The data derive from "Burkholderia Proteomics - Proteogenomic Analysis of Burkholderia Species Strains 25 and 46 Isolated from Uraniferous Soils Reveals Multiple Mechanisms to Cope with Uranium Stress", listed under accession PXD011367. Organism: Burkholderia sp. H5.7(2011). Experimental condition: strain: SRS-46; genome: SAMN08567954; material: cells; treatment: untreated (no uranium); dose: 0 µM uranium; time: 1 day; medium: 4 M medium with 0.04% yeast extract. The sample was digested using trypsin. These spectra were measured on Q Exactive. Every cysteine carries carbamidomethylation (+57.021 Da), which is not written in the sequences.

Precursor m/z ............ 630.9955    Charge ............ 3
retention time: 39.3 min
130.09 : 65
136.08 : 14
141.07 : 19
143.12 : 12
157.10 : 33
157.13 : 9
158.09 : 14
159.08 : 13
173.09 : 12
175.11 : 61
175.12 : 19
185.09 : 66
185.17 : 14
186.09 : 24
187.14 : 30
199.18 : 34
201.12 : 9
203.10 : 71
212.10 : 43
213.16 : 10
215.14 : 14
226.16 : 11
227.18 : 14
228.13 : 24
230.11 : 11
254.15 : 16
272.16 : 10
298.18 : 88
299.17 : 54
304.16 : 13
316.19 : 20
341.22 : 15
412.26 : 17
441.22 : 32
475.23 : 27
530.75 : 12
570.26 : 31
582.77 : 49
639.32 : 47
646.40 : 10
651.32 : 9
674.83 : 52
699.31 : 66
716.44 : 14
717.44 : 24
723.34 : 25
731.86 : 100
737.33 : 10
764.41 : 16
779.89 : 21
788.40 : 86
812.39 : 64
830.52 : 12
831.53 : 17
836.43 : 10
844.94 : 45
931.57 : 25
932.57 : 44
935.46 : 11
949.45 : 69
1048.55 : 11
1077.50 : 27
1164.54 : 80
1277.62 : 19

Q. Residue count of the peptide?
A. The peptide is 16 residues long.

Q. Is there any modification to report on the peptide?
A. Modifications to report: none.

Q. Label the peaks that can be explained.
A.
175.12 → y1 +R
304.16 → y2 +E
441.22 → y3 +H
570.26 → y4 +E
699.31 → y5 +E
812.39 → y6 +I
949.45 → y7 +H
475.23 → y7++
1077.50 → y8 +Q
1164.54 → y9 +S
582.77 → y9++
1277.62 → y10 +L
639.32 → y10++
674.83 → y11++ +A
731.86 → y12++ +N
788.40 → y13++ +L
844.94 → y14++ +L
203.10 → b2 +TT
316.19 → b3 +L
158.09 → y1-NH3
530.75 → y8-NH3++
723.34 → y12-NH3++
779.89 → y13-NH3++
836.43 → y14-NH3++
185.09 → b2-H2O
298.18 → b3-H2O
175.11 → a2
186.09 → internal-NA
187.14 → internal-TL-CO
199.18 → internal-LL-CO
201.12 → internal-LS
215.14 → internal-TL
227.18 → internal-LL
228.13 → internal-LN
254.15 → internal-ALS-H2O
272.16 → internal-ALS
299.17 → internal-LNA
341.22 → internal-LLN

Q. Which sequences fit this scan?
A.
- TTLLNALSQHIEEHER | 99%

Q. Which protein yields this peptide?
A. Pilus assembly protein CpaF (WK57_26850, A0AA40R3V0, Burkholderia ubonensis), residues 256 to 271; number of other genes with the same peptide: 13.